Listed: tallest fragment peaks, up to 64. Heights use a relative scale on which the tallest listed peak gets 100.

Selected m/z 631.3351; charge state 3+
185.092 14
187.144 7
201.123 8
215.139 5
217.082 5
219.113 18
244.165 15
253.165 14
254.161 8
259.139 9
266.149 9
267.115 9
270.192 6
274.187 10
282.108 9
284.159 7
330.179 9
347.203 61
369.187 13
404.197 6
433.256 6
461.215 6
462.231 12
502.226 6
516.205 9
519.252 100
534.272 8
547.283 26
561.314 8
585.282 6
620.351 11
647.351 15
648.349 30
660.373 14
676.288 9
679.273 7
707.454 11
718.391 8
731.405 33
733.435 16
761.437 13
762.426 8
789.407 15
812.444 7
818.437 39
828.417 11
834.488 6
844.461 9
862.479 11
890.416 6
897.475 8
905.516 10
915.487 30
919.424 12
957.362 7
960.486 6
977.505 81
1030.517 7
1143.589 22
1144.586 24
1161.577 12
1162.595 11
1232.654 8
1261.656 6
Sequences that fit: {"IRYQSLTDPSVLGDATR": 0.99}
Mass error: +1.9 ppm | Bond coverage: 12 of 16 | Protein match: Heat shock protein 83-1 (LMXM_32_0312, E9B3L2) | Taxon: Leishmania mexicana | Observed mass: 1890.983 Da | Order not shown by the fragments: I1-R2, V11-L12, A15-R17
Fragment annotation: 185.09 (internal PS), 187.14 (internal LT-CO), 201.12 (internal SL), 215.14 (internal LT), 217.08 (internal TD), 253.17 (b2-NH3), 259.14 (y2-NH3), 266.15 (internal PSV-H2O), 270.19 (b2), 284.16 (internal PSV), 330.18 (y3-NH3), 347.20 (y3), 433.26 (b3), 462.23 (y4), 502.23 (y5-NH3), 519.25 (y5), 561.31 (b4), 620.35 (a5), 648.35 (b5), 731.41 (y7), 733.44 (a6), 761.44 (b6), 818.44 (y8), 834.49 (a7), 844.46 (b7-H2O), 862.48 (b7), 897.48 (y9-H2O), 915.49 (y9), 960.49 (b8-NH3), 977.51 (b8), 1030.52 (y10), 1143.59 (b10-H2O), 1144.59 (b10-H2O 13C)

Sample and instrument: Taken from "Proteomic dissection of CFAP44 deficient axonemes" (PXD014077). The sample derives from Leishmania mexicana MHOM/GT/2001/U1103. The sample: strain: MHOM/GT/2001/U1103 Cas9 T7; material: flagellar skeletons (axonemes) of promastigotes; genotype: parental (Cas9 T7); extract: detergent- and salt-insoluble flagellar skeleton fraction. The digest was prepared with trypsin. MS/MS on Q Exactive, fragmentation by HCD.